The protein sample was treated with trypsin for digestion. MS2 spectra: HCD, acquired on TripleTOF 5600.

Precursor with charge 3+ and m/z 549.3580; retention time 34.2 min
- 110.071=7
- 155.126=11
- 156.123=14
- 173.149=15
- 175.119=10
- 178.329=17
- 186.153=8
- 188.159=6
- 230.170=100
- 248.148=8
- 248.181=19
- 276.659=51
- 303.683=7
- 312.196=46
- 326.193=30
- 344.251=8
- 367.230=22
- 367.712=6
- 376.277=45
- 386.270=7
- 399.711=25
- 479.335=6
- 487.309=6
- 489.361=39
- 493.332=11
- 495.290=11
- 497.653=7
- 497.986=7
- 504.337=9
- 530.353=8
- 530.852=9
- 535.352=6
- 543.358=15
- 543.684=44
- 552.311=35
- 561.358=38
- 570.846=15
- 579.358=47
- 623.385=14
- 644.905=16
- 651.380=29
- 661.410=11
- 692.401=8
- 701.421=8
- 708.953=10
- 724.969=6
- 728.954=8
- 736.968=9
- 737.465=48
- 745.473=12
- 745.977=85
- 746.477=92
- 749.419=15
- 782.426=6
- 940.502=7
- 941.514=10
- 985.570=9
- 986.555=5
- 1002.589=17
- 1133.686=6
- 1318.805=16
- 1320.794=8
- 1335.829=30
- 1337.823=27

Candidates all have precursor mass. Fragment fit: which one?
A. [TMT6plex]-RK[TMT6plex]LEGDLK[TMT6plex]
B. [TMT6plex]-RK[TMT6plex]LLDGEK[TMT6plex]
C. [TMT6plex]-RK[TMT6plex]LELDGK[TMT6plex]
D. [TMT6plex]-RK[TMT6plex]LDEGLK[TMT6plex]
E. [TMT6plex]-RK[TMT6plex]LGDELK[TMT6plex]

Answer: A
Per candidate, the matched b and y ions number 6 for A, 2 for B, 4 for C, 4 for D and 4 for E.

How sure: 99%
Labelled peaks: {"376.277": "y1", "489.361": "y2", "661.410": "y4", "386.270": "b1", "493.332": "b4²⁺", "579.358": "b6²⁺", "570.846": "b6-NH3²⁺", "543.358": "p-H2O³⁺", "543.684": "p-NH3³⁺", "230.170": "whole tag"}